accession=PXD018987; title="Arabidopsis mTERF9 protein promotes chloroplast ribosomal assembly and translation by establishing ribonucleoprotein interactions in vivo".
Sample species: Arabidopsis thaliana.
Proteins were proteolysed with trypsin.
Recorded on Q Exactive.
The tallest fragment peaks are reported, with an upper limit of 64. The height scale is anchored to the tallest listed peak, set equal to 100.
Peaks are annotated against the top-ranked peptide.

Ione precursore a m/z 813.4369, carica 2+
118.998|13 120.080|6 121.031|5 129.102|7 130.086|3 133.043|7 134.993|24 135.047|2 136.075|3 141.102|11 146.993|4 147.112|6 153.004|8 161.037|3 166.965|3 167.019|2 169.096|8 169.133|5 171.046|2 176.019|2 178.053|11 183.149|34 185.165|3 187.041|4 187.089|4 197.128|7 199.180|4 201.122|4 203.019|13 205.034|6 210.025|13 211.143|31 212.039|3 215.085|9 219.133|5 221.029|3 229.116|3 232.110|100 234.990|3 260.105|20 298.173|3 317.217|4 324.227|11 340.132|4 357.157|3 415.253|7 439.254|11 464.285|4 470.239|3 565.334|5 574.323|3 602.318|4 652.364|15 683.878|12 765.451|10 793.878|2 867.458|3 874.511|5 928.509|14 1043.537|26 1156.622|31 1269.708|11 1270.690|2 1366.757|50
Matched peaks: 147.112 is y1, 317.217 is y3, 464.285 is y4, 565.334 is y5, 652.364 is y6, 765.451 is y7, 928.509 is y8, 1043.537 is y9, 1156.622 is y10, 1269.708 is y11, 1366.757 is y12, 683.878 is y12(2+), 260.105 is b2, 357.157 is b3, 470.239 is b4, 129.102 is y1-18, 130.086 is y1-17, 133.043 is a1, 232.110 is a2, 169.133 is internal VP-28, 183.149 is internal PL-28, 197.128 is internal VP, 201.122 is internal LS, 211.143 is internal PL, 229.116 is internal LD, 324.227 is internal PLL, 439.254 is internal PLLD, 602.318 is internal PLLDY, 120.080 is Imm-F, 136.075 is Imm-Y
Call: C(cam)VPLLDYLSTFGLK
Match probability: 99%
Close rivals: nothing close
Formula: C76H120N16O21S
Calculated mass: 1624.8535 Da
Precursor mass error: +3.6 ppm
Share of listed intensity explained: 69%
Backbone bonds with an ion: 11 of 13
Residues the ladder does not order: C1-V2, G12-L13